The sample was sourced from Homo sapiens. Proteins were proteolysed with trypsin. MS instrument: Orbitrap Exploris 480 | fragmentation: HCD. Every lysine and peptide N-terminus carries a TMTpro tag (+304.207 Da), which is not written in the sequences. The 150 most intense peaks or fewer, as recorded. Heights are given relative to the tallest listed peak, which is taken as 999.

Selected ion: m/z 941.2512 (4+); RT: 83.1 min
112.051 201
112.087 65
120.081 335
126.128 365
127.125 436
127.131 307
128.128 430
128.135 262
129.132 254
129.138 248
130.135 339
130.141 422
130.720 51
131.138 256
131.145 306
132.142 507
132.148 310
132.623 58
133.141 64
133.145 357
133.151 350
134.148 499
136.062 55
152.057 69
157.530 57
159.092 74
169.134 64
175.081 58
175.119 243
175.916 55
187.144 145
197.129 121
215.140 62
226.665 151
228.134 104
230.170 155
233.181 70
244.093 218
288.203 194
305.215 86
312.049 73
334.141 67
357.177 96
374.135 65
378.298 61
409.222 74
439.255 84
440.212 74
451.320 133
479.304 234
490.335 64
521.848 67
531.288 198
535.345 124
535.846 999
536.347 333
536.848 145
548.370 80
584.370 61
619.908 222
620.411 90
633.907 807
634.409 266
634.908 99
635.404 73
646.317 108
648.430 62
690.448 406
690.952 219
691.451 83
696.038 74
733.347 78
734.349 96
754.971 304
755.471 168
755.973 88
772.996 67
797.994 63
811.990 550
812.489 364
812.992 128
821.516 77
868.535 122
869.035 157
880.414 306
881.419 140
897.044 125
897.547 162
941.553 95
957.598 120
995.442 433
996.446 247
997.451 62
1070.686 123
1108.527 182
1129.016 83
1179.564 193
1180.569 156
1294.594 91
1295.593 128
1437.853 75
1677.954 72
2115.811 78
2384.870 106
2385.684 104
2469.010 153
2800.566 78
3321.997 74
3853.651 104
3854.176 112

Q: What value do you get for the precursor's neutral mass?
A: The expression (m/z − 1.00728) × 4 evaluates to 3760.976 Da.

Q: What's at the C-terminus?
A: Arginine, i.e. R.

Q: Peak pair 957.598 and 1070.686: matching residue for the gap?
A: It works out to 113.088, which fits leucine or isoleucine (L/I) (residue mass 113.084).

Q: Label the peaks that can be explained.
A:
y1 +R	175.119
y2 +I	288.203
y4 +NE	531.288
y5 +D	646.317
y6 +S	733.347
y7 +F	880.414
y8 +D	995.442
y9 +I	1108.527
y10 +A	1179.564
y11 +D	1294.594
b3 +GYK	957.598
b3^2	479.304
b4 +I	1070.686
b4^2	535.846
b5^2 +P	584.370
b6^2 +V	633.907
b7^2 +I	690.448
b8^2 +E	754.971
b9^2 +N	811.990
b10^2 +L	868.535
b11^2 +G	897.044
int PV-28	169.134
int TL-28	187.144
int PV	197.129
int TL	215.140
int NL	228.134
int EN	244.093
int FDA	334.141
int IEN	357.177
int PVIE	439.255
imm(R-17)	112.087
imm(F)	120.081
cleaved tag	305.215
reporter ion	126.128
reporter ion	127.125
reporter ion	127.131
reporter ion	128.128
reporter ion	128.135
reporter ion	129.132
reporter ion	129.138
reporter ion	130.135
reporter ion	130.141
reporter ion	131.138
reporter ion	131.145
reporter ion	132.142
reporter ion	132.148
reporter ion	133.141
reporter ion	133.145
reporter ion	133.151
reporter ion	134.148
b4^2+i	536.347
b4^2+2i	536.848
b6^2+i	634.409
b6^2+2i	634.908
b6^2+3i	635.404
b7^2+i	690.952
b7^2+2i	691.451
b8^2+i	755.471
b8^2+2i	755.973
b9^2+i	812.489
b9^2+2i	812.992
b10^2+i	869.035
y7+i	881.419
b11^2+i	897.547
y8+i	996.446
y8+2i	997.451
y10+i	1180.569
y11+i	1295.593

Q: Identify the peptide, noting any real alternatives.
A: {"GYKIPVIENLGATLDQFDAIDFSDNEIR": "99%"}